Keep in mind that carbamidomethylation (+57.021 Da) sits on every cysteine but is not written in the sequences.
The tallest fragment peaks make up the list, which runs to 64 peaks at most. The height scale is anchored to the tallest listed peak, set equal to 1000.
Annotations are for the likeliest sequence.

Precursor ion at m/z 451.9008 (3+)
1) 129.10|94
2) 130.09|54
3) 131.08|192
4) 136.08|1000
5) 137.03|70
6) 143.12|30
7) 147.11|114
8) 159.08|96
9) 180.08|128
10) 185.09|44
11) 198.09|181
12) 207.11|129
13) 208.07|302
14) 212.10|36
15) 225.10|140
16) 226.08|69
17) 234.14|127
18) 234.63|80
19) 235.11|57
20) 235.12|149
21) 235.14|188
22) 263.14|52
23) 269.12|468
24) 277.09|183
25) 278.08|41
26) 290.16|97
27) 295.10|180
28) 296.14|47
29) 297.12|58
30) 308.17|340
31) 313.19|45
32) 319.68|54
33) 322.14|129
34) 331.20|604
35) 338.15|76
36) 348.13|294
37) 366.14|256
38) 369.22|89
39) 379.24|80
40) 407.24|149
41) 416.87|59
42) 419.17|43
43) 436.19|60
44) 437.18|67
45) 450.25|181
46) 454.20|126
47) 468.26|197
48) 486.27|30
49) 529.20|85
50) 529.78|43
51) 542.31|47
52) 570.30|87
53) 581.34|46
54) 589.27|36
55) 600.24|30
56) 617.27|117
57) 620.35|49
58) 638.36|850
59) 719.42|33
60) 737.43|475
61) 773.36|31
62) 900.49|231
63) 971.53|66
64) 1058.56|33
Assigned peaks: no ion series assigned
Assignment: no peptide assigned

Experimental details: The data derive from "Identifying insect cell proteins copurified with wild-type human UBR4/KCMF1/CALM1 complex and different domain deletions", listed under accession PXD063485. The sample comes from Trichoplusia ni. Conditions of this sample: strain: High Five cells; material: purified recombinant human UBR4/KCMF1/CALM1 complex with copurified insect proteins; extract: HisTrap affinity and size-exclusion purification. For digestion, trypsin was used. The instrument in this experiment was Orbitrap Exploris 480; ions were fragmented by HCD.